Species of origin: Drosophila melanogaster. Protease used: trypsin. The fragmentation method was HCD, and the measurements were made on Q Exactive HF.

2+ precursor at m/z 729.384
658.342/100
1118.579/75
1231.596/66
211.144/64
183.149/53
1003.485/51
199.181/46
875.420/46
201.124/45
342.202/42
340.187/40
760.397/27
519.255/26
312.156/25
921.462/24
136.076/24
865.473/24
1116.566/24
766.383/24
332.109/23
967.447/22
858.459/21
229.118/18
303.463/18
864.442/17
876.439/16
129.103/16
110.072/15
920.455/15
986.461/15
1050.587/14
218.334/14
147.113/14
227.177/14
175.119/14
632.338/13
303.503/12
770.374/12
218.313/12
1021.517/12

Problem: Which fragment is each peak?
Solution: 1231.596 = y_11 | 1003.485 = y_9 | 199.181 = a_2 | 875.420 = y_8 | 342.202 = b_3 | 760.397 = y_7 | 519.255 = y_5 | 1116.566 = y_10 | 986.461 = y_9-17 | 227.177 = b_2 | 175.119 = y_1 | 632.338 = y_6

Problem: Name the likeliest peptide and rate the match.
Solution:
- LIDIQDQIASGER (confidence 99%)

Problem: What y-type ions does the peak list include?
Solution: y1, y5, y6, y7, y8, y9, y10 and y11.